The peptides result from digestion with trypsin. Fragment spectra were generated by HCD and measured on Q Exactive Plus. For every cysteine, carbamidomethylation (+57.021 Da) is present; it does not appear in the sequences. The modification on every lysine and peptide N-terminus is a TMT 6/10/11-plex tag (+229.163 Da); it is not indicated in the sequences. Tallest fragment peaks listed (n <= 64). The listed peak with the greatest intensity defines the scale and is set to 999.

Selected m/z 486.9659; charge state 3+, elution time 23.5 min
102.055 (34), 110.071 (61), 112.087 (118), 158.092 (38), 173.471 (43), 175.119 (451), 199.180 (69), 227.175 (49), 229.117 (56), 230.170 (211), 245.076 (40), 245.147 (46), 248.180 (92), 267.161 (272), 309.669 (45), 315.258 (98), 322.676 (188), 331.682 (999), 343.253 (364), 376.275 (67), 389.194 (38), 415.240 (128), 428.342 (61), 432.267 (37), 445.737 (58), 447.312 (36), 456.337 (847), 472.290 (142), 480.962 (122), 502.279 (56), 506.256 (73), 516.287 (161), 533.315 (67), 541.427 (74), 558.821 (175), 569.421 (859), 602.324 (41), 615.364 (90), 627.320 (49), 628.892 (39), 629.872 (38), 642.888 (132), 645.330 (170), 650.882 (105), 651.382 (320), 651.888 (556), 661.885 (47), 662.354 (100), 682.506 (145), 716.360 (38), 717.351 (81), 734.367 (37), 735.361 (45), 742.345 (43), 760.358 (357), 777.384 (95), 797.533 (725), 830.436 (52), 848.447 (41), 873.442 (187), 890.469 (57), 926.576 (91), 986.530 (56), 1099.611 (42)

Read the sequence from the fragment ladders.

The precursor, m/z 486.9659 with charge state 3+, has neutral mass 1457.876 Da.

y ladder, starting at 19.018 for water plus a proton, read from the C-terminus:
y1 175.119: +156.101 = R
y3 432.267: +257.148 = possibly R + T (order not shown)
y4 533.315: +101.048 = T
y5 662.354: +129.039 = E
y6 777.384: +115.030 = D
y7 890.469: +113.085 = L/I
MH+ minus the last y ion: 568.41 = residues left unassigned

Take a proton (1.007) as the start and read the b series from the N-terminus:
b1 343.253: +342.246 = L/I with the terminal +229.16
b2 456.337: +113.084 = L/I
b3 569.421: +113.084 = L/I
b4 682.506: +113.085 = L/I
b5 797.533: +115.027 = D
b6 926.576: +129.043 = E

Combined: LLLLDET<gap 257.148>R. These steps give only the mass of each gap. Any L could be I.

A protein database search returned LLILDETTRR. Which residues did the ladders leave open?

257.148: TR, 257.149 by calculation
The peptide's calculated mass is 1457.877 Da.

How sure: 0.99
Interpreted peaks:
175.12: y1
432.27: y3
533.32: y4
267.16: y4++
662.35: y5
331.68: y5++
777.38: y6
389.19: y6++
890.47: y7
445.74: y7++
502.28: y8++
558.82: y9++
343.25: b1
456.34: b2
569.42: b3
682.51: b4
797.53: b5
926.58: b6
642.89: b9++
158.09: y1-NH3
415.24: y3-NH3
516.29: y4-NH3
645.33: y5-NH3
322.68: y5-H2O++
760.36: y6-NH3
873.44: y7-NH3
986.53: y8-NH3
1099.61: y9-NH3
315.26: a1
428.34: a2
541.43: a3
480.96: prec-H2O+++
199.18: internal LI-CO
227.18: internal LI
229.12: internal LD
245.08: internal DE
102.06: immonium E
112.09: immonium R-NH3
230.17: intact tag